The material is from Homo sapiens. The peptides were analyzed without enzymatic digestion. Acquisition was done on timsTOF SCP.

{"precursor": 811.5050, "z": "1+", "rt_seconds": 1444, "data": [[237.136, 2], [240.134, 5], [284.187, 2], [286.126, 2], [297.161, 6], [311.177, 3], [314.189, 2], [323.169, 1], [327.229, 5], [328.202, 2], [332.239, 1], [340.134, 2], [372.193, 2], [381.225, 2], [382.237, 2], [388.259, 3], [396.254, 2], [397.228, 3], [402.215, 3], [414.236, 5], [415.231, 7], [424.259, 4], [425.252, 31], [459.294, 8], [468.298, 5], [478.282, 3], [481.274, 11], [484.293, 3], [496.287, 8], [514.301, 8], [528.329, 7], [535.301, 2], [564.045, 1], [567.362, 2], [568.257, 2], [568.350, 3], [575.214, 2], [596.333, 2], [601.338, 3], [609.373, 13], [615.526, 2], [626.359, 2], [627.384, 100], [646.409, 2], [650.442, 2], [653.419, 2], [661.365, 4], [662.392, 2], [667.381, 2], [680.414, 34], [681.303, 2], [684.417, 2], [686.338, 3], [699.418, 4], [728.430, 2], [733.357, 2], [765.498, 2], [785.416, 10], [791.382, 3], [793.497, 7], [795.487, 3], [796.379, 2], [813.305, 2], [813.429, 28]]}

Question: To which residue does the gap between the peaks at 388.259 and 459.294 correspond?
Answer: The gap equals 71.035 and corresponds to alanine (A), which has a residue mass of 71.037.

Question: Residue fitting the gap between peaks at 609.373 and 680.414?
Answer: The observed gap, 71.041, agrees with the residue mass of alanine (A), 71.037.

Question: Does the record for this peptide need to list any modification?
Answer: None to report.

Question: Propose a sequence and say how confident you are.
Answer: AIPAAGKAL
Estimated probability: 98%

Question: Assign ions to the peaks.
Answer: 240.13 [internal-PAA], 297.16 [internal-PAAG], 328.20 [internal-AAGK], 388.26 [y4], 424.26 [b5], 425.25 [internal-PAAGK], 459.29 [y5], 481.27 [b6], 496.29 [internal-PAAGKA], 609.37 [b7], 627.38 [y7], 662.39 [b8-H2O], 680.41 [b8], 793.50 [parent-H2O]

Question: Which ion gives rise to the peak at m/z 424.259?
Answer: Peak m/z 424.259 -> b5: the first 5 residues (AIPAA), charge 1+.

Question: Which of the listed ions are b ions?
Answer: b5, b6, b7 and b8.